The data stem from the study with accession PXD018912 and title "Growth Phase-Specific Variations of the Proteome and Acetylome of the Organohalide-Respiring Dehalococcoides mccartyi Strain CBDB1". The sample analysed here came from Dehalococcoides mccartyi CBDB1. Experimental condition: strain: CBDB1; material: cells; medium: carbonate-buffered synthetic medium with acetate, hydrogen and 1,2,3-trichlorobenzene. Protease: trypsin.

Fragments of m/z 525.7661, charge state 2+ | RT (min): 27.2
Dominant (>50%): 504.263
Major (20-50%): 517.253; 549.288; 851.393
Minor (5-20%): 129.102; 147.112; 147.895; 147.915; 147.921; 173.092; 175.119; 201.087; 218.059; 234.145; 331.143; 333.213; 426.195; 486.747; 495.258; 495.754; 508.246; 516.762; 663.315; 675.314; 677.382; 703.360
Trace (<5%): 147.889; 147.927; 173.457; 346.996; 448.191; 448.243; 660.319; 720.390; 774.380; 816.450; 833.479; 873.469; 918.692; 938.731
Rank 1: C[+57.0215]GLK[+43.0058]TDVSK
Estimated confidence: strong, 90%
Alternatives: none
PTMs: carbamidomethylation on C1 and carbamylation on K4; Molecular formula: C42H75N13O16S; Share of listed intensity explained: 39%; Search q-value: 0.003; Source protein: Phospho-2-dehydro-3-deoxyheptonate aldolase (aroF, A0A916NUH4); Protein positions: 23-31; Neutral mass: 1049.518 Da
Matched peaks: 147.112 y1, 234.145 y2, 333.213 y3, 448.243 y4, 549.288 y5, 720.390 y6, 833.479 y7, 218.059 b2, 331.143 b3, 129.102 y1-H2O, 703.360 y6-NH3, 816.450 y7-NH3, 873.469 y8-NH3, 516.762 precursor-H2O(2+), 517.253 precursor-NH3(2+)